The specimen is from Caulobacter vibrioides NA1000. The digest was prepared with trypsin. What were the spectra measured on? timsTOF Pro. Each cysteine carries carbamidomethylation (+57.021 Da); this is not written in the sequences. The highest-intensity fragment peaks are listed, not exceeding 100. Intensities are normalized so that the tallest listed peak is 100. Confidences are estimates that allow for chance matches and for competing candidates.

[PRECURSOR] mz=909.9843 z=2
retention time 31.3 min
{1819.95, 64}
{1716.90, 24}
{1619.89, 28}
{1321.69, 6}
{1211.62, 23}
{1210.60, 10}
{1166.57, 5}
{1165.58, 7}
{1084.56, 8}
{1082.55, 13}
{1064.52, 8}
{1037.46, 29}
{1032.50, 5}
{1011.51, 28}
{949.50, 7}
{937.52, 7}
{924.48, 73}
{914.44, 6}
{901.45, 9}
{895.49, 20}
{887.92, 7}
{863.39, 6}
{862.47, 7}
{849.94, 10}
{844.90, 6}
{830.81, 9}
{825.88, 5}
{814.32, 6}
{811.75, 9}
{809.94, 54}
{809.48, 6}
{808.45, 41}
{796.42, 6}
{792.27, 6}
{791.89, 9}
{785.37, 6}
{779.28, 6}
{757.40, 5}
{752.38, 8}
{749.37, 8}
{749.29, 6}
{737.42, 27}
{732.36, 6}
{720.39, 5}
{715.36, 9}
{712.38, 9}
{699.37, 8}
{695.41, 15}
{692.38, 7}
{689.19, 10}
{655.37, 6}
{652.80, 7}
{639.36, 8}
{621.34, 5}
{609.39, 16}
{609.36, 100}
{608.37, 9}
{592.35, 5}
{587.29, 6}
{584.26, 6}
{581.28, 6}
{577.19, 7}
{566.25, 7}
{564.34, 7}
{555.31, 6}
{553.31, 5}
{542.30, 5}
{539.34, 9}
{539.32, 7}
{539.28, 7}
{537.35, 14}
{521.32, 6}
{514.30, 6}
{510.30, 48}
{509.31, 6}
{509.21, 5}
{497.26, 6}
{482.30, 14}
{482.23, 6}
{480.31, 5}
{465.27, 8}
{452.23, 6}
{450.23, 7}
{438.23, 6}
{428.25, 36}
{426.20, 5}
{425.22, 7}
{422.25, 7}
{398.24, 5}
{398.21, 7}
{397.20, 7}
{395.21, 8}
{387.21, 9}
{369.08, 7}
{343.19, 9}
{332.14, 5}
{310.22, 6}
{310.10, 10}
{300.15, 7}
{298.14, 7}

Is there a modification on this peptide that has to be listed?
No, none to report.

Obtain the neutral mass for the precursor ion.
1817.954 Da; that is (m/z − 1.00728) times 2.

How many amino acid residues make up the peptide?
Length: 19 residues.

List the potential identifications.
AEPVLVQASPAAGEAPSPK - 0.99

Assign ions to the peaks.
298.14 b3, 397.20 b4, 426.20 int PAAGE, 428.25 y4, 510.30 b5, 608.37 int PVLVQA, 609.36 b6, 720.39 b7-NH3, 737.42 b7, 808.45 b8, 809.94 y17^2, 895.49 b9, 924.48 y10, 1011.51 y11, 1064.52 y12-H2O, 1082.55 y12, 1210.60 y13

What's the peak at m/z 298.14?
m/z 298.14 corresponds to b3, i.e. the first 3 residues (AEP), charge 1+.

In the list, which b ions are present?
b3, b4, b5, b6, b7, b8 and b9.